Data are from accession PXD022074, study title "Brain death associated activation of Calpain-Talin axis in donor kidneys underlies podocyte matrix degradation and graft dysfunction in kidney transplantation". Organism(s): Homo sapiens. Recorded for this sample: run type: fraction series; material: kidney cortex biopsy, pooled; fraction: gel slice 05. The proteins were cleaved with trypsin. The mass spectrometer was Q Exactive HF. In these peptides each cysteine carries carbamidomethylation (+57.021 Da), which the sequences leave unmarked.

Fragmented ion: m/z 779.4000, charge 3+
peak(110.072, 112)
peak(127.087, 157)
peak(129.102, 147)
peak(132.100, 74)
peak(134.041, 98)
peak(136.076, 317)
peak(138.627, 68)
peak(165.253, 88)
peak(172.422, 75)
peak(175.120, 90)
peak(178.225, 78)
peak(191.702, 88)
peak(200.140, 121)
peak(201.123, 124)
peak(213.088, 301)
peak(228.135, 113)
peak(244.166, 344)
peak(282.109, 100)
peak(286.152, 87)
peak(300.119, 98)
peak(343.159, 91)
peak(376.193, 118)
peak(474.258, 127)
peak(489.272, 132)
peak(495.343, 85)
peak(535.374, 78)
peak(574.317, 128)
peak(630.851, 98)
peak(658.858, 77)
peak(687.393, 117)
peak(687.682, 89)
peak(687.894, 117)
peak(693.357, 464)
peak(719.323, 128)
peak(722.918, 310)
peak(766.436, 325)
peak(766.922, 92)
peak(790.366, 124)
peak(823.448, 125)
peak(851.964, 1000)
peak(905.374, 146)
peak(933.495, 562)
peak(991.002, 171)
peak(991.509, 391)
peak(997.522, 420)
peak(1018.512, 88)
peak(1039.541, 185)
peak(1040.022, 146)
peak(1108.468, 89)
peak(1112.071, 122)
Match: LGSPDYGNSALLSLPGYRPTTR as its M+1 isotope, about even, 55%; alternatively anything else, about even, 45%
Precursor neutral mass: 2335.178 Da (M+1 peak)
Fragment assignments:
851.964 → y16^2
933.495 → y17^2
693.357 → y19^3
991.509 → y18^2 iso1
766.436 → y14^2
136.076 → Y immonium
722.918 → y13^2
213.088 → PD internal
1039.541 → y19^2
991.002 → y18^2
574.317 → y10^2
474.258 → y4
823.448 → y15^2
201.123 → LS internal
687.894 → y12^2 iso1
687.393 → y12^2
282.109 → SPD-H2O internal
300.119 → SPD internal
630.851 → y11^2
175.120 → y1